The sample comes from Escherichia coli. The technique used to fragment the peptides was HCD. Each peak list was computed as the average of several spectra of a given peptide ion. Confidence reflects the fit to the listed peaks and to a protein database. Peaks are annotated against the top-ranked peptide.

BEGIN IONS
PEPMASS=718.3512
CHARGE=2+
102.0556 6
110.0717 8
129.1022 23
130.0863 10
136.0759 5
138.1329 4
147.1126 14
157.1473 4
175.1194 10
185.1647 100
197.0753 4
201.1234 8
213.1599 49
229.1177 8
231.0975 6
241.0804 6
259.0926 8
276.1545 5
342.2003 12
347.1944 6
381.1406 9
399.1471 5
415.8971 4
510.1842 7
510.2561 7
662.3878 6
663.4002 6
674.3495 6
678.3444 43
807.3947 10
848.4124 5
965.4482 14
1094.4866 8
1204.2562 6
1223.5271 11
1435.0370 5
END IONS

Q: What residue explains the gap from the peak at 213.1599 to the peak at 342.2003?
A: The peaks are 129.0404 apart, matching glutamate (E) with residue mass 129.0426.

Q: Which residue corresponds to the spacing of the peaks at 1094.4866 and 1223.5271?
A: The peaks are 129.0405 apart, matching glutamate (E) with residue mass 129.0426.

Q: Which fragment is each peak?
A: 185.1647 is a2, 213.1599 is b2, 678.3444 is y6, 129.1022 is y1-H2O, 147.1126 is y1, 965.4482 is y9, 342.2003 is b3, 1223.5271 is y11, 130.0863 is y1-NH3, 807.3947 is y7, 229.1177 is internal-VE, 201.1234 is internal-VE-CO, 1094.4866 is y10, 259.0926 is internal-EE, 510.2561 is y4, 102.0556 is imm E, 231.0975 is internal-TD[Methyl], 241.0804 is internal-EE-H2O, 347.1944 is y3, 136.0759 is imm Y, 276.1545 is y2

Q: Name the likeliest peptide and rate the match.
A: LVEEGTD[Methyl]PAYAEK
Match probability: 0.99

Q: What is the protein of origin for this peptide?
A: Ketol-acid reductoisomerase (NADP(+)) (ilvC, P05793), residues 240 to 252.

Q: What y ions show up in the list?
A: y1, y2, y3, y4, y6, y7, y9, y10 and y11.

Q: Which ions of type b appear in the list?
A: b2 and b3.